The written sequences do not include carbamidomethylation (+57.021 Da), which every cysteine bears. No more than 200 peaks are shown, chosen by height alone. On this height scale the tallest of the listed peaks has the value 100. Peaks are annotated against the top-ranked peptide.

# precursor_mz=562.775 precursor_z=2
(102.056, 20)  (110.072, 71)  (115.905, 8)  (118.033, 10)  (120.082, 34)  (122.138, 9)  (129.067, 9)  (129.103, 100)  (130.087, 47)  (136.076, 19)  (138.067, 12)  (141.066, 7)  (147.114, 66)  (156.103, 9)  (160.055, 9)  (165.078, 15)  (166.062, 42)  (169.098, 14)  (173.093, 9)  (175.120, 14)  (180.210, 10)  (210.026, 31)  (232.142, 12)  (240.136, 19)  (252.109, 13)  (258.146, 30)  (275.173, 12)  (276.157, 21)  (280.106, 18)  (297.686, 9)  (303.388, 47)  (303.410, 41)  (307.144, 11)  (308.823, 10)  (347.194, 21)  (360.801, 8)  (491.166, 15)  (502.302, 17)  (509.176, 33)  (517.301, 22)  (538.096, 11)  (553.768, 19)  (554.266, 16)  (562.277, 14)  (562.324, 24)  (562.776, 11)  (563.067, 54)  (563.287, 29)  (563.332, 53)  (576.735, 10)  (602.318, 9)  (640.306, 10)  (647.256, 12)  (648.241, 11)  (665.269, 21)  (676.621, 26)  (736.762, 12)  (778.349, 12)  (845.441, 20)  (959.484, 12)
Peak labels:
| m/z | ion |
|---|---|
| 147.114 | y1 +K |
| 276.157 | y2 +E |
| 347.194 | y3 +A |
| 517.301 | y5 +GL |
| 845.441 | y8 +NDV |
| 959.484 | y9 +N |
| 166.062 | b1 +[+27.9949]-H |
| 280.106 | b2 +N |
| 509.176 | b4 +ND |
| 665.269 | b6 +VG |
| 778.349 | b7 +L |
| 129.103 | y1-H2O |
| 130.087 | y1-NH3 |
| 258.146 | y2-H2O |
| 491.166 | b4-H2O |
| 647.256 | b6-H2O |
| 648.241 | b6-NH3 |
| 138.067 | a1 |
| 252.109 | a2 |
| 553.768 | parent-H2O++ |
| 562.776 | parent++ |
| 102.056 | immonium E |
| 110.072 | immonium H |
| 554.266 | parent-H2O++ 13C |
Candidates:
#1 [+27.9949]-HNNDVGLAEK: probable
Modified residues: formylation on the N-terminus
Molecular formula: C46H73N15O18
Theoretical neutral mass: 1123.5258 Da
Intensity explained: 51%
Cleavages seen: 8 of 9
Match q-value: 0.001
From protein: Elongation factor Ts, mitochondrial (mEFTs, Q9VJC7)
Position in protein: 53-62
Species: Drosophila melanogaster
Measured neutral mass: 1123.535 Da
Order taken from the database: N3-D4

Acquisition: Taxon: Drosophila melanogaster. The peptides come from proteins digested with trypsin. The data were collected using HCD fragmentation.